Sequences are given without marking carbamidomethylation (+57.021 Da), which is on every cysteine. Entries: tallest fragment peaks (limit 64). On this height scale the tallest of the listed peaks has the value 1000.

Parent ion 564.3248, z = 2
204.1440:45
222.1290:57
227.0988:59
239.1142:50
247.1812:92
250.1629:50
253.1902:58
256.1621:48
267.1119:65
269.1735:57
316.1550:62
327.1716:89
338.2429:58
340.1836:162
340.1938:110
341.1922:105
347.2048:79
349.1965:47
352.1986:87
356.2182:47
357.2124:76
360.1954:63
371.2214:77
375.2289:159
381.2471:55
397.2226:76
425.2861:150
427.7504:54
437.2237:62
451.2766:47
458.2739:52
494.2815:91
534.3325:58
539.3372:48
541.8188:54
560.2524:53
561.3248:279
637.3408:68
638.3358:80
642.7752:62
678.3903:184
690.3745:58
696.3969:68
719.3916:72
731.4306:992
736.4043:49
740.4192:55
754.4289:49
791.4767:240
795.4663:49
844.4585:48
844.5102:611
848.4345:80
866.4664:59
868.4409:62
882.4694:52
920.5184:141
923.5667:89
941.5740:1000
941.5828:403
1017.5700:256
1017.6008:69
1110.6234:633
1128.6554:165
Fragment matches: 357.2124 y3-H2O, 375.2289 y3, 381.2471 int(PLGL), 397.2226 b3, 561.3248 y5, 731.4306 y7, 844.5102 y8, 882.4694 b8, 923.5667 y9-H2O, 941.5740 y9
Sequence: WPLGLSVEVK
P(correct): 0.99
Modifications: none
Molecular formula: C54H86N12O14
Calculated monoisotopic mass: 1126.6386 Da
Matched intensity: 40%
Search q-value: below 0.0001
Protein: Ribonuclease R (rnr, A0A0H3CAS2)
Residues: 696-705
Protein's organism: Caulobacter vibrioides
Observed mass: 1126.635 Da
Residues the ladder does not order: G4-L5, S6-V7, V9-K10

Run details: Species of origin: Caulobacter vibrioides NA1000. Sample conditions: strain: NA1000; material: whole cells. The enzyme used for digestion was trypsin. Measurements were performed with timsTOF Pro as the instrument.